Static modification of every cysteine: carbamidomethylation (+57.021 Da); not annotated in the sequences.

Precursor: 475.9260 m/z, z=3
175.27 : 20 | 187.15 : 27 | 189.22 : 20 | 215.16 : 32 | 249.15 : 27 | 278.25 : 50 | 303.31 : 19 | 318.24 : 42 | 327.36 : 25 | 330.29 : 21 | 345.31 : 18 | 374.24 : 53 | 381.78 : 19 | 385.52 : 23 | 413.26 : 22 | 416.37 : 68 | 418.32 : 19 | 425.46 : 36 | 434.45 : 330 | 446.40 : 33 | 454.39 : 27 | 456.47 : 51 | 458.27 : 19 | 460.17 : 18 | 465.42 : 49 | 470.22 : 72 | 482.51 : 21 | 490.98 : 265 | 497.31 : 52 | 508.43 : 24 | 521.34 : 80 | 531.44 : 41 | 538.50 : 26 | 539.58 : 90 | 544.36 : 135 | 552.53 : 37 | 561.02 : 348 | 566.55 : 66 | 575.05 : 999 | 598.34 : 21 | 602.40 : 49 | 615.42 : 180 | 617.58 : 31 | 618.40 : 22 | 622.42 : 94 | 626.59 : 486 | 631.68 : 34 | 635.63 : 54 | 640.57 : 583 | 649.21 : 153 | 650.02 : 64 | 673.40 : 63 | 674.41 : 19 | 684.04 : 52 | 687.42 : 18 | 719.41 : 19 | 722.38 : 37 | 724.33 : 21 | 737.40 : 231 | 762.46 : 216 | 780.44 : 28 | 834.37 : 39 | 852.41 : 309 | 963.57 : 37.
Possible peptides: {"RPQDRVDLPAMK": "confident, 99%"}
Mods: none | Molecular formula: C60H104N20O18S | Monoisotopic mass: 1424.7558 Da | Bond coverage: 6 of 11 | Measured neutral mass: 1424.756 Da
What each peak is:
  278.25 y2
  434.45 b7++
  446.40 y4
  465.42 y8++
  490.98 b8++
  497.31 b4
  539.58 b9++
  575.05 b10++
  626.59 y11-H2O++
  640.57 b11++

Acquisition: The sample: run type: fraction series; organism: Candidatus Nanohaloarchaeum antarcticus with Halorubrum lacusprofundi (enrichment co-culture); material: cells (whole cell protein extract); extract: SDS-PAGE gel slice, in-gel trypsin digest; fraction: gel slice 95-175 kDa. Protease for the digest: trypsin. Instrument used: Orbitrap Fusion Lumos. Low-resolution MS/MS; allow 0.5 m/z on fragment masses.